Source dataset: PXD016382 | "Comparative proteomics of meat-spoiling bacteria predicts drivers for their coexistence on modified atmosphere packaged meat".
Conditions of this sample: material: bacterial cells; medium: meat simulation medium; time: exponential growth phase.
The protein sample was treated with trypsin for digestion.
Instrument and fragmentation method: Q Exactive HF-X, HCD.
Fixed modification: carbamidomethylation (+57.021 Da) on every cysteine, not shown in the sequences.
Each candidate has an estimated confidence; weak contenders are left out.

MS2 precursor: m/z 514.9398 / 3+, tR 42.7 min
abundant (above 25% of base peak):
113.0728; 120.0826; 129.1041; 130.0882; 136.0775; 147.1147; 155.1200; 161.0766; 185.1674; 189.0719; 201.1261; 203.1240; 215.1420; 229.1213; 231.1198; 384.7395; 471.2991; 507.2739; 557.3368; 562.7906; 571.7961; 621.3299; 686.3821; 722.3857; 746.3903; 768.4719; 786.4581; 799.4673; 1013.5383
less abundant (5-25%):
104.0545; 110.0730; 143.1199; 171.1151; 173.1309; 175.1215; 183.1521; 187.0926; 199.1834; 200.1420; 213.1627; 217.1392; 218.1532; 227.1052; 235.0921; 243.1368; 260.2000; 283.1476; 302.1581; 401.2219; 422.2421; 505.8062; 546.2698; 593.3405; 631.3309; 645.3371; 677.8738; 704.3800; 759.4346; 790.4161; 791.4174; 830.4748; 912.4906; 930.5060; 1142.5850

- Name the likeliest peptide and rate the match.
  GMIVETGTHDELLK, 0.99

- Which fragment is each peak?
  147.1147 y1+
260.2000 y2+
912.4906 y8+
1013.5383 y9+
507.2739 y9++
1142.5850 y10+
571.7961 y10++
621.3299 y11++
677.8738 y12++
189.0719 b2+
302.1581 b3+
129.1041 y1-H2O+
130.0882 y1-NH3+
562.7906 y10-H2O++
161.0766 a2+
104.0545 Imm-M
110.0730 Imm-H
Another precursor seems to contribute: VMIEPEIAK (2+, m/z 515.29): y2+ 218.1532, b2+ 231.1198, y5+ 557.3368, y6+ 686.3821, y7+ 799.4673, y8+ 930.5060